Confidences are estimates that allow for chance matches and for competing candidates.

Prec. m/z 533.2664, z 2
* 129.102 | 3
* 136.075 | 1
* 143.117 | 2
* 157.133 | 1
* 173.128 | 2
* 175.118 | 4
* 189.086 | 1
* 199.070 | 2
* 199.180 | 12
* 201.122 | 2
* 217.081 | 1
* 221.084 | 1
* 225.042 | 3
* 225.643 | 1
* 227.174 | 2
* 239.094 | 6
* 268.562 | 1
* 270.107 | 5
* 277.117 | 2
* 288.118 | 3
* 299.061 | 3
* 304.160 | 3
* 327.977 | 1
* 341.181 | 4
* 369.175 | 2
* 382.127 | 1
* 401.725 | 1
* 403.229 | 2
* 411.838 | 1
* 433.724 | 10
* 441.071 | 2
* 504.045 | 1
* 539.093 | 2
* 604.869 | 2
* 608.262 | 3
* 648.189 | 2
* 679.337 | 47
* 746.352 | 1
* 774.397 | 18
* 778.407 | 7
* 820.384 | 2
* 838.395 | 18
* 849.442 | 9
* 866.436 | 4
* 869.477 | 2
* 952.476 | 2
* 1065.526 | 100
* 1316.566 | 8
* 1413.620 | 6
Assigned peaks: y_1+ (175.118); a_2+ (189.086); b_2-H2O+ (199.070); b_2+ (217.081); b_3-H2O+ (270.107); b_3+ (288.118); y_2+ (304.160); b_4-H2O+ (369.175); y_3+ (403.229); y_5+ (679.337); y_6+ (778.407); y_7+ (849.442)
Candidate peptides:
#1 ESAVFEVER [99%]
Modified residues: none; Matched intensity: 27%; Cleavages seen: 6 of 8; Neutral mass: 1064.518 Da

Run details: The sample derives from Arabidopsis thaliana. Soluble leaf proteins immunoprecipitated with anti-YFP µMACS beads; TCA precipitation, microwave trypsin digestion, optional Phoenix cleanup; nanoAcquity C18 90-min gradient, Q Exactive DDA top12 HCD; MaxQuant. Sample details: strain: Col-0; extract: anti-YFP co-immunoprecipitate. The digest was prepared with trypsin. These spectra were measured on Q Exactive. These are deconvoluted peaks, so an ion of higher charge, the precursor included, can appear at its 1+ m/z.